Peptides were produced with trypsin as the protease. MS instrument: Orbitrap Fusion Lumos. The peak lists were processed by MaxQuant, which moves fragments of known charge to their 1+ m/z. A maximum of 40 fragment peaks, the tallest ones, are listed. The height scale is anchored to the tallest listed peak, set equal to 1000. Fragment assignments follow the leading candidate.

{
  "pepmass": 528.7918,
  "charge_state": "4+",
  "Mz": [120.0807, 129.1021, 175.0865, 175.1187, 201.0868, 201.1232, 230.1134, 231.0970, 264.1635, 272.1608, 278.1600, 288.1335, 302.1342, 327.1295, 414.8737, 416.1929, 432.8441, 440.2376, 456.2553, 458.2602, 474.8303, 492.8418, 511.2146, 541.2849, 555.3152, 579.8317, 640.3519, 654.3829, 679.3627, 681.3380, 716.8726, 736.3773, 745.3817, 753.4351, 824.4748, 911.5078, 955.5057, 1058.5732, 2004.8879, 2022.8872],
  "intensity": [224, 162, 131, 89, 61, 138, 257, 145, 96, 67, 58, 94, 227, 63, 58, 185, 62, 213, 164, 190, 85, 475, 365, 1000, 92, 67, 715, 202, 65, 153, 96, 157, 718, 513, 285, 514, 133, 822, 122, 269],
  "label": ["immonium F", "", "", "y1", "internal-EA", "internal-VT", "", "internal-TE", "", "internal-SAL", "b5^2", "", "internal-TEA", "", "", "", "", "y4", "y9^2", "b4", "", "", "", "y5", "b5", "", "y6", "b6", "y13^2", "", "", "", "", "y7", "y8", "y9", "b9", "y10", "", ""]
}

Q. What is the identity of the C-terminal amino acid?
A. R, arginine.

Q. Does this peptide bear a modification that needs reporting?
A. No modification to report.

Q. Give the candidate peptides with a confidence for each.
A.
1. TKDLPVTEAVFSALVTGHAR (very strong, 99%)